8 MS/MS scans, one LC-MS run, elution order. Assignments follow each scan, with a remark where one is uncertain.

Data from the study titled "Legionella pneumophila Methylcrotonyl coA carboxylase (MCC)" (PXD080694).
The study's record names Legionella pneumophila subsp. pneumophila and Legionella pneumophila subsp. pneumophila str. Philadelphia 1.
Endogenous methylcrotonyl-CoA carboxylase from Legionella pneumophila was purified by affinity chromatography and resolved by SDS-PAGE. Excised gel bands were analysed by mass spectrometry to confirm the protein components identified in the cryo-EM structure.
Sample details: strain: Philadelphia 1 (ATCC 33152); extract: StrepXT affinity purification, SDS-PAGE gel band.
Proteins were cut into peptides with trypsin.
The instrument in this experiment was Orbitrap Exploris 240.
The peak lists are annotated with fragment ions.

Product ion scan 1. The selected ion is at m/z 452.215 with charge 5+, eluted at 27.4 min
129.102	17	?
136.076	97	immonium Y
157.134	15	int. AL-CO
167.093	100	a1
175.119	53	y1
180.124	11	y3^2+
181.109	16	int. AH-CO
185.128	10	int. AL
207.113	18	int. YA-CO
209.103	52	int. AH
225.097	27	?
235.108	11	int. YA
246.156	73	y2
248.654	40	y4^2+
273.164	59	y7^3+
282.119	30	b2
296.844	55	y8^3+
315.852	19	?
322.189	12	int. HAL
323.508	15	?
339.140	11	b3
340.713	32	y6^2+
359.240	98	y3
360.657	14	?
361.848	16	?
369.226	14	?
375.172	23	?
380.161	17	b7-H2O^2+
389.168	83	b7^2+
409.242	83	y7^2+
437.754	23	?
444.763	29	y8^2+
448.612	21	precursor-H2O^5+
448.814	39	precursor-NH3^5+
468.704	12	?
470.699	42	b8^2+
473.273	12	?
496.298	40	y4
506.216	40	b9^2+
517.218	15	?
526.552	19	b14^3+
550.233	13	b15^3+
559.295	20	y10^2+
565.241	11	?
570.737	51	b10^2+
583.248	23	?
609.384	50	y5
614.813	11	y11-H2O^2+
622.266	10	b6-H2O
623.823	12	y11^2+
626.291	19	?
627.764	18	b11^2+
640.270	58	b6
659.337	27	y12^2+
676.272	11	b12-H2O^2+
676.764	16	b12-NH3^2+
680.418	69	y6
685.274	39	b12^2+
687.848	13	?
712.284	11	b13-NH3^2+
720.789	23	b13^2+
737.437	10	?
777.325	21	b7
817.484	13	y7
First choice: H[+57.0215]SGVSDHYAENDAHALHLAR 0.20 / HSGVSDH[+57.0215]YAENDAHALHLAR 0.20 / [+57.0215]-HSGVSDHYAENDAHALHLAR 0.20 / HSGVSD[+57.0215]HYAENDAHALHLAR 0.10
These differ only in where the modification sits.
Observed mass: 2256.039 Da

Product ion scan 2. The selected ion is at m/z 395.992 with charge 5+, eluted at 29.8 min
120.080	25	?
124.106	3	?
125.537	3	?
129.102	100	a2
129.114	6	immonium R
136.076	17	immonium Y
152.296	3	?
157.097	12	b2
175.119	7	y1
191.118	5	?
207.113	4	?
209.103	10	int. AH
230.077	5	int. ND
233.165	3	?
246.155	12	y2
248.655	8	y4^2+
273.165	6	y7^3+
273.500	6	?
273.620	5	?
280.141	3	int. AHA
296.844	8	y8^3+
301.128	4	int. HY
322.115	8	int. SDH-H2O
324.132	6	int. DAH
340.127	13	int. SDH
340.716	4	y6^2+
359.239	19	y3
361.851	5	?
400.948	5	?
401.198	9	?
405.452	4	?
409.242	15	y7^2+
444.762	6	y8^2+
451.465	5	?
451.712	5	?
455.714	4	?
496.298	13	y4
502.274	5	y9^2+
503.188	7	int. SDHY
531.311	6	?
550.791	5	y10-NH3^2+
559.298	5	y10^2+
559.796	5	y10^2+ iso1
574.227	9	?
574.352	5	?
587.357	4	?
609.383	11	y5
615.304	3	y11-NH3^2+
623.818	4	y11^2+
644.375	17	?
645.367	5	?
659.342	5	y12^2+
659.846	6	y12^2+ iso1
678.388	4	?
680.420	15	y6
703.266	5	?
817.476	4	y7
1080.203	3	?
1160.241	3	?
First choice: GVSDHYAENDAHALHLAR 0.99
Backbone bonds with an ion: 13 of 17; Taxon: Legionella pneumophila; Observed mass: 1974.924 Da; Specificity: one end was not made by the enzyme; Stretches of unproven order: G1-V2, S3-Y6

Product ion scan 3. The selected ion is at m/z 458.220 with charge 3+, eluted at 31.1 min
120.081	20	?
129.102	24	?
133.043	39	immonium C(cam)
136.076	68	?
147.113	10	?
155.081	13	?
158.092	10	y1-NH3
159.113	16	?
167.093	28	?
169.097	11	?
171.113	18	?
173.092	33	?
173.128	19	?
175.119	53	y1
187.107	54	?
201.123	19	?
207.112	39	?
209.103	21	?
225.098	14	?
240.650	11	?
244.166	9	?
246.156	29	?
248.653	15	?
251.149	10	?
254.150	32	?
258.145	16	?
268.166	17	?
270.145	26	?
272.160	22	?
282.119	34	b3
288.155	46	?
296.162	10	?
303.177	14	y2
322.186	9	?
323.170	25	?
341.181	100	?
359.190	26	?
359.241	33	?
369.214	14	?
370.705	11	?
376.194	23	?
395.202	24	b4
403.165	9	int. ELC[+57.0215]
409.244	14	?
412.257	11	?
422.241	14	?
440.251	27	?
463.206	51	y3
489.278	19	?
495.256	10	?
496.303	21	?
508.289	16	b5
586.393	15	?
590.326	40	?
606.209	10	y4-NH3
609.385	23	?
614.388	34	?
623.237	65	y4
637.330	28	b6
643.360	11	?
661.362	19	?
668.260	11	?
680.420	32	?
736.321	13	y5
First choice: GSHLIELC[+57.0215]C[+57.0215]QR 0.75
Observed mass: 1371.638 Da

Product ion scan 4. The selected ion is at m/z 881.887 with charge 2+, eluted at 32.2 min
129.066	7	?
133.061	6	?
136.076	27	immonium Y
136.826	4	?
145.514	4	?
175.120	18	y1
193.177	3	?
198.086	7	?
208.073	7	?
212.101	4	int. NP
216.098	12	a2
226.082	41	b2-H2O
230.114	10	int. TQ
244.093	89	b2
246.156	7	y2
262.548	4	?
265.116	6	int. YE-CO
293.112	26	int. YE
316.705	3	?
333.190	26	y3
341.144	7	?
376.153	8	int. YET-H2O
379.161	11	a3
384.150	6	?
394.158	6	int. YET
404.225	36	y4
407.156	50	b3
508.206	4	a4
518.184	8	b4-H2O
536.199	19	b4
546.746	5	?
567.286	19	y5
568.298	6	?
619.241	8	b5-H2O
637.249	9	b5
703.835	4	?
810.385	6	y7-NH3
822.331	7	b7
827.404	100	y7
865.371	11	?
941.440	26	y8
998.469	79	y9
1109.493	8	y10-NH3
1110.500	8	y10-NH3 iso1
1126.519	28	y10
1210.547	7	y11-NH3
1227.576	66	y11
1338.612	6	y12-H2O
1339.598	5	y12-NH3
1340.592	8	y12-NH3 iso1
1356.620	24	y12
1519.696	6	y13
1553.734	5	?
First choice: [+27.9949]-SQYETQGNPYYASAR 0.85
Backbone bonds with an ion: 12 of 14; Taxon: Legionella pneumophila; Observed mass: 1761.759 Da; Stretches of unproven order: S1-Q2, P9-Y10

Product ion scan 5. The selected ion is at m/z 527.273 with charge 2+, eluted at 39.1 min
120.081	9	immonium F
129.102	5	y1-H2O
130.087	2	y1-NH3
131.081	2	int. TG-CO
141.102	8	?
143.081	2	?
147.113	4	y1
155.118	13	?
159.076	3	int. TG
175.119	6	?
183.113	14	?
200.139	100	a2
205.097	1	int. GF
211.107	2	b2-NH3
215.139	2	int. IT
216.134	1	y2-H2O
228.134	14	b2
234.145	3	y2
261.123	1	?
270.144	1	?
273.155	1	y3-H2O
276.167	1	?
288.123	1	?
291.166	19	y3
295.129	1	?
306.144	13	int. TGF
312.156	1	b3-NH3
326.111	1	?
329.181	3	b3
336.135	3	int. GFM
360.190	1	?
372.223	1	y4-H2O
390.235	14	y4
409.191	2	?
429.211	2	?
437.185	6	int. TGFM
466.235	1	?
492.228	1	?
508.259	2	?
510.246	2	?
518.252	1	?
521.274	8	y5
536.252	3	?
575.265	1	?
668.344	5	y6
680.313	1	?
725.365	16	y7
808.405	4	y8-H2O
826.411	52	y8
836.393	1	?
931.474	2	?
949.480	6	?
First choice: NITGFMVGSK 0.99
Backbone bonds with an ion: 8 of 9; Taxon: Legionella pneumophila; Observed mass: 1052.531 Da; Specificity: one end was not made by the enzyme; Stretches of unproven order: N1-I2

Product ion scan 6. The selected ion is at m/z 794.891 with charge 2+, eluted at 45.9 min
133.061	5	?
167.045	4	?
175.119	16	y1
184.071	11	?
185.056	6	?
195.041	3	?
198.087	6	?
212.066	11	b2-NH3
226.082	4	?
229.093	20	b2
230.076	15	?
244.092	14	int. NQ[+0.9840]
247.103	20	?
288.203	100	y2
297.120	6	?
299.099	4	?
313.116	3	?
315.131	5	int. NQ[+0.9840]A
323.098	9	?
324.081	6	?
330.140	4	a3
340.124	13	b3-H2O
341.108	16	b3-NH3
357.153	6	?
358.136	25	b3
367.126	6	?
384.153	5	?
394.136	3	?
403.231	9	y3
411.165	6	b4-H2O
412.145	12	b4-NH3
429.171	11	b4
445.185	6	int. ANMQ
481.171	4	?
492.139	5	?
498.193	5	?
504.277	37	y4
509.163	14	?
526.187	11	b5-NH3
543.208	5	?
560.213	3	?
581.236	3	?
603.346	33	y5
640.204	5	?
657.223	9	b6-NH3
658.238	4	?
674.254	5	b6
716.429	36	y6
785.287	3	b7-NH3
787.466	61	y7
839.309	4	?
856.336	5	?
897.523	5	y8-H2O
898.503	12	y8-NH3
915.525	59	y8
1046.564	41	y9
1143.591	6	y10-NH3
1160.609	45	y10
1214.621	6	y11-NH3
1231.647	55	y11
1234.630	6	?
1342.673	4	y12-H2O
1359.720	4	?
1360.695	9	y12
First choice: NNQ[+0.9840]ANMQALVTDLR 0.55 / NN[+0.9840]QANMQALVTDLR 0.40 / N[+0.9840]NQANMQALVTDLR 0.05
These differ only in where the modification sits.
Taxon: Legionella pneumophila; Observed mass: 1587.767 Da

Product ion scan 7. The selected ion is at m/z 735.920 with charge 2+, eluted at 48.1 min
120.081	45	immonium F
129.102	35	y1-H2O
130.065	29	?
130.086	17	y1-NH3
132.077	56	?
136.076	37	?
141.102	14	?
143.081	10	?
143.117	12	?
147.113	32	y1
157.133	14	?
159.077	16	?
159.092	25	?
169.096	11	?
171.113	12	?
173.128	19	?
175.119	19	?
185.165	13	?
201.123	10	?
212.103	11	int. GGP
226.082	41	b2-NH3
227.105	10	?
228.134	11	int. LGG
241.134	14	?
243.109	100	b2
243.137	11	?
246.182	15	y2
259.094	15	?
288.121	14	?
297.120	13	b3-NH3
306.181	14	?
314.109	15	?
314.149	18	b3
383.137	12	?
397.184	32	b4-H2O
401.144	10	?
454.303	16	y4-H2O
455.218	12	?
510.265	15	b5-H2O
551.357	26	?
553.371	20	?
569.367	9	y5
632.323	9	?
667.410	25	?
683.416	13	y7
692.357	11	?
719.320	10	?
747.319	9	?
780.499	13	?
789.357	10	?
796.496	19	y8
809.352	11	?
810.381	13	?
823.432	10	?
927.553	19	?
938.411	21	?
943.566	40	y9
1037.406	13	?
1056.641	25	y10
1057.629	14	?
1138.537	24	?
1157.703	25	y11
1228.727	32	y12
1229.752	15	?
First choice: NQATIFLGGPP[+15.9949]LVK 0.45 / NQATIFLGGP[+15.9949]PLVK 0.25
These differ only in where the modification sits.
Observed mass: 1469.825 Da

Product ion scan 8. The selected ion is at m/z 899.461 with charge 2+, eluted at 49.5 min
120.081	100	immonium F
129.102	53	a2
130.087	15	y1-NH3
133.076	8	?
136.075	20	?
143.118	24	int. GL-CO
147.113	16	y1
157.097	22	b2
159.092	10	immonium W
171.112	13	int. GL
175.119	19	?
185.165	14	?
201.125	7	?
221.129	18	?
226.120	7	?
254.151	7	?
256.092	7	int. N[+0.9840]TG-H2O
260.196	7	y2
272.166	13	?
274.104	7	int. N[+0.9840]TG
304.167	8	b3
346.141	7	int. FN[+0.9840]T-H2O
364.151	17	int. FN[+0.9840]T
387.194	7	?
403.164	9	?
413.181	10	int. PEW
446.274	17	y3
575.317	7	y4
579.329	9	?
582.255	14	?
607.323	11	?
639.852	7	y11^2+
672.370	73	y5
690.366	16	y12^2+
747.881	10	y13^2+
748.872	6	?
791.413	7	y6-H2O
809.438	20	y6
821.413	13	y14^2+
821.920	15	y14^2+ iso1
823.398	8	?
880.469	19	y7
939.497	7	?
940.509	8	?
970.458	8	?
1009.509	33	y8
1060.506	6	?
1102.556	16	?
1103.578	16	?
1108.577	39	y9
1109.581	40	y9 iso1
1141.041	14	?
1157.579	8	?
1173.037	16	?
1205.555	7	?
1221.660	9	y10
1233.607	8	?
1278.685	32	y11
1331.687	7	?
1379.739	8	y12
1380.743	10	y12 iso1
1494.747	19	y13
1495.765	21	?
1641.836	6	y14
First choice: GVFN[+0.9840]TGLVEAHPEWLK 0.90
Backbone bonds with an ion: 14 of 15; Taxon: Legionella pneumophila; Observed mass: 1796.907 Da; Stretches of unproven order: G1-V2